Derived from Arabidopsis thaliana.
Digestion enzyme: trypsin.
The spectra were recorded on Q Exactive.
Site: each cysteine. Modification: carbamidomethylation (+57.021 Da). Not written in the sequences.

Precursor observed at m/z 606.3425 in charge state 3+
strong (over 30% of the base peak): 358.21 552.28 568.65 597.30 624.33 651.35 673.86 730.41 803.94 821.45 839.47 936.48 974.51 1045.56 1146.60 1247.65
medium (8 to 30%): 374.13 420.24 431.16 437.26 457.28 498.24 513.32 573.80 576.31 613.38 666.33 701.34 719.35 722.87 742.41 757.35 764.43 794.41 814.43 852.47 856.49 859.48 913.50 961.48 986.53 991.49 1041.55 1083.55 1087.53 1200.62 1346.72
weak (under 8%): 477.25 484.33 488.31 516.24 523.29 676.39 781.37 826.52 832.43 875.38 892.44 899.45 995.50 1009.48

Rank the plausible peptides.
LPFLVTTADENKDLIK 99%

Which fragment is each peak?
1247.65 = y11; 568.65 = y15^3; 730.41 = y13^2; 803.94 = y14^2; 624.33 = y11^2; 673.86 = y12^2; 1146.60 = y10; 974.51 = y8; 358.21 = b3; 1045.56 = y9; 852.47 = y15^2; 1346.72 = y12; 573.80 = y10^2; 722.87 = b13^2; 457.28 = int(PFLV); 859.48 = y7; 523.29 = y9^2; 488.31 = y4
Apparently also in the isolation window: QFDGLVDVYR (2+), giving 552.28 = y4; 651.35 = y5; 764.43 = y6; 821.45 = y7; 936.48 = y8; 1083.55 = y9